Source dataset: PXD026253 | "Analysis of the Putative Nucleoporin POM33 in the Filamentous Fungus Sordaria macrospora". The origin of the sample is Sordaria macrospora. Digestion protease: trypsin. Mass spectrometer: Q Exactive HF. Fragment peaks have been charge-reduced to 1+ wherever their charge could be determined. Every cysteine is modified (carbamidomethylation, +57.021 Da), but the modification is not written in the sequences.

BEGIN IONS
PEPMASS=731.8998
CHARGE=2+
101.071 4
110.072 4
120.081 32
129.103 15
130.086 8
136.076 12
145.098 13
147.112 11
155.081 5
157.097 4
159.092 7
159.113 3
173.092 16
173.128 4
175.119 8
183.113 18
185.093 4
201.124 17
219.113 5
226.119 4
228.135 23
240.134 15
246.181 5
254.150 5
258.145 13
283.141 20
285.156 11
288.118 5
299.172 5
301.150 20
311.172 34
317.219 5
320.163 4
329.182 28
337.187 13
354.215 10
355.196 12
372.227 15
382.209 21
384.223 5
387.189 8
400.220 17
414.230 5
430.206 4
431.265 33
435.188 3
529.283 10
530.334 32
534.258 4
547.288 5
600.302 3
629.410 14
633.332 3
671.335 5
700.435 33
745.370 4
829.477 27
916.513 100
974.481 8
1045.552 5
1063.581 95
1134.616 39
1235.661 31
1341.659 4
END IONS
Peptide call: AGVTAFSEAVVNAVK
How sure: 0.99
Modifications: none; Monoisotopic mass: 1461.7827 Da; Error: +1.6 ppm; Bond coverage: 11 of 14; Neutral mass: 1461.785 Da
Peak labels: 916.513: y9, 1063.581: y10, 1134.616: y11, 311.172: b4-H2O, 431.265: y4, 700.435: y7, 120.081: Imm-F, 530.334: y5, 1235.661: y12, 329.182: b4, 829.477: y8, 228.135: b3, 382.209: b5-H2O, 183.113: int. VT-H2O, 201.124: int. VT, 400.220: b5, 173.092: int. TA, 240.134: int. GVT-H2O, 129.103: y1-H2O, 372.227: a5, 145.098: int. TA-CO, 258.145: int. GVT, 147.112: y1, 285.156: int. VNA, 529.283: b6-H2O, 387.189: int. SEAV, 130.086: y1-NH3, 384.223: int. AVVN, 317.219: y3, 155.081: int. TA-H2O, 246.181: y2, 547.288: b6, 219.113: int. AF, 414.230: y4-NH3, 288.118: int. SEA, 320.163: int. TAF, 157.097: int. GV, 101.071: a2, 173.128: int. VT-CO, 435.188: int. AFSE